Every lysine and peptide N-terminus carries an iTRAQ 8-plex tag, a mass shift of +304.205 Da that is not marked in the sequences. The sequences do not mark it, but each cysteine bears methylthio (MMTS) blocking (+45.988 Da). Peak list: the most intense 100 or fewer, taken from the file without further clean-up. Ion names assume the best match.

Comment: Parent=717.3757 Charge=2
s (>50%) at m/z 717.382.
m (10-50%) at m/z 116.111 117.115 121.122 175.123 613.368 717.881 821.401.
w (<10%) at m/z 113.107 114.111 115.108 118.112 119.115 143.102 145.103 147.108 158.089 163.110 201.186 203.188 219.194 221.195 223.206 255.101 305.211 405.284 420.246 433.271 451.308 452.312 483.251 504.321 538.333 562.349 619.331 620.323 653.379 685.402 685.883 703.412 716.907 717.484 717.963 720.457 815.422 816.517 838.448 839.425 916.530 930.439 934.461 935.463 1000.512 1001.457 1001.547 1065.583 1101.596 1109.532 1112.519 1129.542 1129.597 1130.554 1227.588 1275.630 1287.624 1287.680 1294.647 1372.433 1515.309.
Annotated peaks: y5 = 613.368; y7 = 815.422; y8 = 930.439; b1 = 433.271; b3 = 619.331; b5 = 821.401; b6 = 934.461; y1-NH3 = 158.089; y4-NH3 = 483.251; a1 = 405.284; prec(2+) = 717.382; tag ion = 305.211; reporter ion = 113.107; reporter ion = 114.111; reporter ion = 115.108; reporter ion = 116.111; reporter ion = 117.115; reporter ion = 118.112; reporter ion = 119.115; reporter ion = 121.122; prec(2+)+i = 717.881; b6+i = 935.463
Candidate sequences:
- QADSDIPLDR (confidence 0.90)
Modified residues: only the fixed ones
Molecular formula: C53[13C]7H100N17[15N]O22
Monoisotopic mass: 1432.7465 Da
Bonds covered: 5 of 9
Source protein: Large ribosomal subunit protein mL62 (MRPL58, Q14197)
Protein's organism: Homo sapiens
Order taken from the database: S4-D5, P7-R10

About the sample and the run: Sampled organism(s): Homo sapiens. Conditions of this sample: strain: Calu-3; material: cells. Proteolysis was carried out with trypsin. What were the spectra measured on? TripleTOF 5600.